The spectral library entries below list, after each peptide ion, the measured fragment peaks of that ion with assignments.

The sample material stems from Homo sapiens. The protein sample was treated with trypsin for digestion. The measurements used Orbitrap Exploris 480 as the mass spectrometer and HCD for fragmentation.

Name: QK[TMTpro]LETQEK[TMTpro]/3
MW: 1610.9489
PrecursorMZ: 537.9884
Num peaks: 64
110.0710 18
119.0812 18
146.0922 10
155.0814 8
167.0813 8
175.1188 42
185.0917 11
194.6471 21
195.0762 14
212.1026 10 internal-TQ-18
213.0869 21
215.1389 8 internal-LE-28
228.0970 8
230.1135 22 internal-TQ
230.1696 34
232.1764 8
233.1800 24
241.0816 8
243.1337 14 internal-LE
258.1841 26
267.1901 9
272.1819 17 b2-18(2+)
281.1870 16 b2(2+)
281.6790 8 y2-18(2+)
305.2140 77 intact tag
320.1350 11
323.1345 10
323.2246 38
328.7240 9 b3-18(2+)
337.7291 31 b3(2+)
345.7081 9 y3-18(2+)
366.1982 12
388.2872 89
402.2502 8 b4(2+)
405.2852 8
451.3189 100 y1
461.3028 25
505.8262 29
516.3458 13
544.3408 77 b2-17
561.3671 74 b2
562.3479 22 y2-18
580.3615 81 y2
629.4283 18
657.4249 44 b3-17
674.4514 14 b3
675.4360 8 internal-K[TMTpro]LE
690.4078 10 y3-18
691.3933 43 y3-17
708.4207 25 y3
758.4728 8
786.4683 24 b4-17
802.4357 8
803.4949 15 b4
809.4673 42 y4
850.5131 8
869.5055 8
913.4616 20
914.4637 34
917.4682 24
918.4873 44
919.4837 44
920.4909 45 y5-18
938.5076 11 y5
Confidence in the match: 99%

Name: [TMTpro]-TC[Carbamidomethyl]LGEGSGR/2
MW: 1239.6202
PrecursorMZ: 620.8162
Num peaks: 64
112.0867 7 immonium R-17
115.0864 4
116.0703 3
120.0554 4
120.3900 3
120.5013 4
120.6130 4
120.7240 5
158.0921 16 y1-17
172.1076 3
175.1186 24 y1
187.0709 4
215.1131 8 y2-17
230.1698 14
232.1401 5 y2
233.1799 5
302.1459 4 y3-17
305.2137 9 intact tag
359.1666 4 y4-17
362.2351 3
368.7019 3
376.1931 43 y4
378.2655 3 a1
406.2611 7 b1
451.3190 6
545.2297 4 y6-17
562.2577 9 y6
566.2916 15 b2
575.3126 4
611.8104 7 precursor-18(2+)
651.3806 4 a3
658.3139 4 y7-17
675.3409 7 y7
679.3755 14 b3
736.3977 12 b4
818.3442 3 y8-17
835.3710 12 y8
837.4437 4 a5
865.4386 17 b5
922.4611 6 b6
936.4197 7
981.4960 3 a7
993.4297 4
1008.4526 4
1009.4971 4 b7
1011.4625 16
1036.4625 3
1040.4736 3
1062.4655 14
1065.4747 8
1066.4745 12
1068.4838 13
1079.4900 55
1080.4896 100
1082.4989 44
1083.5002 77
1084.5034 87
1085.5077 96
1085.6074 3
1086.5078 97
1108.4857 7
1110.4904 5
1111.4943 5
1112.4982 6
Confidence in the match: 99%

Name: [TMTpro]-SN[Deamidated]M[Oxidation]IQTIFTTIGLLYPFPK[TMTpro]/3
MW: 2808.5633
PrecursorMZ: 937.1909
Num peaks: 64
112.0755 8
120.0806 59 immonium F
136.0754 33 immonium Y
138.0547 15
159.0916 10
169.0969 8
175.1188 15
185.0918 8
204.0862 15
217.1332 11
230.1699 10
233.1797 9
242.1494 8 internal-IQ
274.6888 7 y2(2+)
277.2230 16
305.2140 20 intact tag
322.2211 7
323.2245 86
388.2880 8
392.2463 9 b1
408.7165 9
418.2978 13
448.2294 6
449.2342 13
451.3191 44 y1
467.2552 7
489.7473 38
498.2568 7
498.7527 32
507.2731 7 b2
524.7734 9
538.3524 8
546.2889 58
547.3719 9
548.3717 100 y2
555.2937 16
564.4026 9
628.8278 17
654.3074 9 b3
680.8314 6
695.4409 10 y3
711.8649 17
720.8710 18
730.8676 7
753.3882 11
767.3954 7 b4
792.4925 79 y4
796.9148 7
805.9233 10
895.4495 13 b5
897.4624 11
898.4642 12
955.5565 26 y5
966.5460 9
978.4873 15 b6-18
996.4960 15 b6
1066.5520 7
1068.6404 8 y6
1109.5791 24 b7
1165.6366 7
1197.5995 8
1256.6483 11 b8
1276.7220 7
1440.7244 8 b10-18
Confidence in the match: 99%